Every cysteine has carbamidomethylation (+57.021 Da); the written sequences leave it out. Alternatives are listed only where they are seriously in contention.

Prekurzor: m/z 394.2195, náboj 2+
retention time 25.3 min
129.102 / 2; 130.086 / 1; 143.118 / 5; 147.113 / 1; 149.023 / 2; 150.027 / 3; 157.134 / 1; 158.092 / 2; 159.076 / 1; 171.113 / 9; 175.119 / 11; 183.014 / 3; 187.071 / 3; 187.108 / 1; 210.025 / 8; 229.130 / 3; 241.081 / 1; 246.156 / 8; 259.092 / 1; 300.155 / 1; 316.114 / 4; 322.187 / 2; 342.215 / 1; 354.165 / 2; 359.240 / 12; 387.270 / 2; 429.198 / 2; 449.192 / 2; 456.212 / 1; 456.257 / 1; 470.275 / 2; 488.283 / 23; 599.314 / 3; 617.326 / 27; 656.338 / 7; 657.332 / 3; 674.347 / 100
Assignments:
175.119 y1 +R
246.156 y2 +A
359.240 y3 +I
488.283 y4 +E
617.326 y5 +E
674.347 y6 +G
171.113 b2 +LG
300.155 b3 +E
429.198 b4 +E
158.092 y1-NH3
229.130 y2-NH3
342.215 y3-NH3
470.275 y4-H2O
599.314 y5-H2O
656.338 y6-H2O
143.118 a2
159.076 internal GE-CO
187.071 internal GE
241.081 internal EE-H2O
259.092 internal EE
316.114 internal GEE
Proposed sequence: LGEEIAR - 99%
Mods: none
Formula: C33H58N10O12
Calculated mass: 786.4236 Da
Bonds covered: 6 of 6
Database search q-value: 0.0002
From protein: Small ribosomal subunit protein uS2 (rpsB, Q3ZZC1)
Stretches of unproven order: none

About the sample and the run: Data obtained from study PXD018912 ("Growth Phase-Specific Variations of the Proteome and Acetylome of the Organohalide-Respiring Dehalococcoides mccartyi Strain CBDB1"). The sample analysed here came from Dehalococcoides mccartyi CBDB1. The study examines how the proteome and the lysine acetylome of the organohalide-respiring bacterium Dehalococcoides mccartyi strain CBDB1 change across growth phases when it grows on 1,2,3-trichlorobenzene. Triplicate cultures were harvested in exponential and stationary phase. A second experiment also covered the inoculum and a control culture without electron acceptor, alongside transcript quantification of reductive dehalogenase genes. Sample details: strain: CBDB1; material: cells; medium: carbonate-buffered synthetic medium with acetate, hydrogen and 1,2,3-trichlorobenzene. Protease for the digest: trypsin.